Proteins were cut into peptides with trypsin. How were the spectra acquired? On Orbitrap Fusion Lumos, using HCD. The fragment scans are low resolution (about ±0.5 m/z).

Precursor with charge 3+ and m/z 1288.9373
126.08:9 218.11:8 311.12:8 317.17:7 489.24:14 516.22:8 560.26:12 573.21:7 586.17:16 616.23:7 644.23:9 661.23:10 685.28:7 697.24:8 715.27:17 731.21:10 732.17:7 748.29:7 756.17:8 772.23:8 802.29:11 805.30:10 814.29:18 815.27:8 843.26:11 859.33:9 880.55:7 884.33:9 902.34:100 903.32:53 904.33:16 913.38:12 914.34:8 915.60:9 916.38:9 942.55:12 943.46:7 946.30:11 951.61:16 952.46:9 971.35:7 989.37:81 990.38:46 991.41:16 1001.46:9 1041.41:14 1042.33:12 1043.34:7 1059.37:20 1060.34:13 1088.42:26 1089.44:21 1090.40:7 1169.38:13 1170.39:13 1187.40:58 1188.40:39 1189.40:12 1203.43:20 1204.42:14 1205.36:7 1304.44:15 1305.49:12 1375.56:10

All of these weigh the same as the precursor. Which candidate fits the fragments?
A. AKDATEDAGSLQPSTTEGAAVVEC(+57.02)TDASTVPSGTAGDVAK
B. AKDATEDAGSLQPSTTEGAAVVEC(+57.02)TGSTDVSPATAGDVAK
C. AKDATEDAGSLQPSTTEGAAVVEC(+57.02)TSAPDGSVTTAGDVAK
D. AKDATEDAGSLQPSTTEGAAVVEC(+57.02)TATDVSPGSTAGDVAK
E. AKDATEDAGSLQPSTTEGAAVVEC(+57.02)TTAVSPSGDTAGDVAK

Select D (AKDATEDAGSLQPSTTEGAAVVEC(+57.02)TATDVSPGSTAGDVAK). Matches among the b and y ions: 20 for A, 19 for B, 17 for C, 24 for D and 18 for E.

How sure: almost certain, 99%
Peak labels:
| m/z | ion |
|---|---|
| 218.11 | y2 +AK |
| 317.17 | y3 +V |
| 489.24 | y5 +GD |
| 560.26 | y6 +A |
| 661.23 | y7 +T |
| 748.29 | y8 +S |
| 805.30 | y9 +G |
| 902.34 | y10 +P |
| 989.37 | y11 +S |
| 1088.42 | y12 +V |
| 1203.43 | y13 +D |
| 1304.44 | y14 +T |
| 1375.56 | y15 +A |
| 616.23 | b6 |
| 731.21 | b7 +D |
| 802.29 | b8 +A |
| 859.33 | b9 +G |
| 946.30 | b10 +S |
| 1059.37 | b11 +L |
| 1187.40 | b12 +Q |
| 880.55 | b18 2+ |
| 951.61 | b20 2+ +AA |
| 1001.46 | b21 2+ +V |
| 644.23 | y7-NH3 |
| 884.33 | y10-H2O |
| 971.35 | y11-H2O |
| 1169.38 | b12-H2O |
| 942.55 | b20-H2O 2+ |
| 1041.41 | b11-H2O or b22-H2O 2+ |
| 903.32 | y10 isotope |
| 990.38 | y11 isotope |
| 1060.34 | b11 isotope |
| 1089.44 | y12 isotope |
| 1188.40 | b12 isotope |
| 1204.42 | y13 isotope |
| 1305.49 | y14 isotope |